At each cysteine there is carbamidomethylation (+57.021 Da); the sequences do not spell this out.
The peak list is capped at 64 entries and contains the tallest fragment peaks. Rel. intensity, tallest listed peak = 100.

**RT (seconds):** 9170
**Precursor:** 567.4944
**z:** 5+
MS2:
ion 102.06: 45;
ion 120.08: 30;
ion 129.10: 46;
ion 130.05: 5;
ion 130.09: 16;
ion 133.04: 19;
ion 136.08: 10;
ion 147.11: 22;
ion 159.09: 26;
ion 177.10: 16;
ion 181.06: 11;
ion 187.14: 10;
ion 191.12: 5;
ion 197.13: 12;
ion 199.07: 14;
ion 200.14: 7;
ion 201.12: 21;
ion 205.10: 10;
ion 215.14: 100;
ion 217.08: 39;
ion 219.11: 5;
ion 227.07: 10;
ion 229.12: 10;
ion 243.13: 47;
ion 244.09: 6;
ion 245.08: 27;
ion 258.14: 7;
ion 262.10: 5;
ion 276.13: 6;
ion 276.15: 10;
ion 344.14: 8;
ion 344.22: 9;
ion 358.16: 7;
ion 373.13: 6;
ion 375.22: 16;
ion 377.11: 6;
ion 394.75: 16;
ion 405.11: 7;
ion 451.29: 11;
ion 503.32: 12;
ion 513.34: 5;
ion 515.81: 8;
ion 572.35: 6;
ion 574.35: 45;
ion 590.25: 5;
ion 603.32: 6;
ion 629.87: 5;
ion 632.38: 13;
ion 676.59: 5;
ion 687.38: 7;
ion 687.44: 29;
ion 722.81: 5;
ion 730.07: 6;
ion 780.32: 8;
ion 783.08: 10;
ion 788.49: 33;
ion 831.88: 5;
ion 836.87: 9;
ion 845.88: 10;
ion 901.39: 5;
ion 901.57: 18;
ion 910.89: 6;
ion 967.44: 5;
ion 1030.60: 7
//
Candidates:
1) LEDECSELKKDIDDLELTLAKVEK, probability 0.99
Modified residues: only the fixed ones; Theoretical neutral mass: 2832.4314 Da; Precursor mass error: +1.5 ppm; Matched intensity: 75%; Bonds covered: 15 of 23; Observed mass: 2832.436 Da
Matched peaks: 215.14 [a2], 243.13 [b2], 129.10 [y1-H2O], 102.06 [E immonium], 574.35 [y5], 217.08 [SE internal], 788.49 [y7], 687.44 [y6], 245.08 [ED internal], 147.11 [y1], 201.12 [DI-CO internal], 133.04 [C(cam) immonium], 901.57 [y8], 130.09 [y1-NH3], 375.22 [y3], 394.75 [y7(2+)], 199.07 [SE-H2O internal], 503.32 [y4], 451.29 [y8(2+)], 227.07 [ED-H2O internal], 276.15 [y2], 783.08 [y20(3+)], 845.88 [b14(2+)], 229.12 [DI internal], 344.22 [y6(2+)], 836.87 [b14-H2O(2+)], 515.81 [y9(2+)], 344.14 [DID internal], 200.14 [AK internal], 258.14 [y2-H2O], 1030.60 [y9], 358.16 [b3], 405.11 [DEC internal], 687.38 [y12(2+)], 572.35 [y10(2+)], 377.11 [ECS internal], 629.87 [y11(2+)]

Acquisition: Biological source: Homo sapiens. Sample details: method: strong cation exchange fractionation; extract: strong cation exchange peptide fraction; fraction: SCX fraction 5. Proteolysis was carried out with trypsin. The peptide ions were fragmented by HCD.